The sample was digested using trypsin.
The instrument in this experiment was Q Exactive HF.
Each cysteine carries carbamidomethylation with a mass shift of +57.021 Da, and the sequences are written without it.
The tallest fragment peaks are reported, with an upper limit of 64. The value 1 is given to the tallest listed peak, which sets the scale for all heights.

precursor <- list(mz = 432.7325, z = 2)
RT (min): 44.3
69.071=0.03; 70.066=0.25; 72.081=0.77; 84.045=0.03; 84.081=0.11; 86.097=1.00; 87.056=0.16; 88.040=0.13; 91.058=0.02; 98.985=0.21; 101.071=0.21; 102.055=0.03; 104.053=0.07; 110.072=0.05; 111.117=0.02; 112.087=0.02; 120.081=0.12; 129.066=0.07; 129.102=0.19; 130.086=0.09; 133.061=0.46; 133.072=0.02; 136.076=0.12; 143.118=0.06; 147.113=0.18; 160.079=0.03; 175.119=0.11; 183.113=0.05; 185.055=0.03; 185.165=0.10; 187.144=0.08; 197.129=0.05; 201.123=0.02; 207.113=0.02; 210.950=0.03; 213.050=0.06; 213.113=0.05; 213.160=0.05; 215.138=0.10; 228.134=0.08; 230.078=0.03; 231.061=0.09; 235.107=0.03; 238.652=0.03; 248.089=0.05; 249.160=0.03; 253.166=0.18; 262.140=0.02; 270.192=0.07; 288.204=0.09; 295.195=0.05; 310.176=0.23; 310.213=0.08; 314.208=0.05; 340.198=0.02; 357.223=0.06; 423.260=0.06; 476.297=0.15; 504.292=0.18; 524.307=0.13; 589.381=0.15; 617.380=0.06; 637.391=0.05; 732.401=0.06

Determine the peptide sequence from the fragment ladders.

The precursor at m/z 432.7325 with charge 2+ has a neutral mass of 863.450 Da.

Take a proton (1.007) as the start and read the b series from the N-terminus:
b2 270.192: +269.185 = a gap that could be L/I + R
b3 357.223: +87.031 = S
b4 504.292: +147.069 = F
b5 617.380: +113.088 = L/I
b6 732.401: +115.021 = D
How far from the last b ion to MH+ minus water? 114.05 = N

From these steps alone: [gap 269.185]SFLDN. L = Leu or Ile.

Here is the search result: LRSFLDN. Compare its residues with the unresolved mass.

269.185 Da is LR, whose residues add up to 269.185.
Whole peptide: calculated 863.450 Da, measured 863.450.

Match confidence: 0.98
Explained peaks:
86.097  imm(L/I)
87.056  imm(N)
88.040  imm(D)
112.087  imm(R-NH3)
120.081  imm(F)
133.061  y1
230.078  y2-H2O
231.061  y2-NH3
248.089  y2
253.166  b2-NH3
270.192  b2
340.198  b3-NH3
357.223  b3
476.297  a4
504.292  b4
589.381  a5
617.380  b5
732.401  b6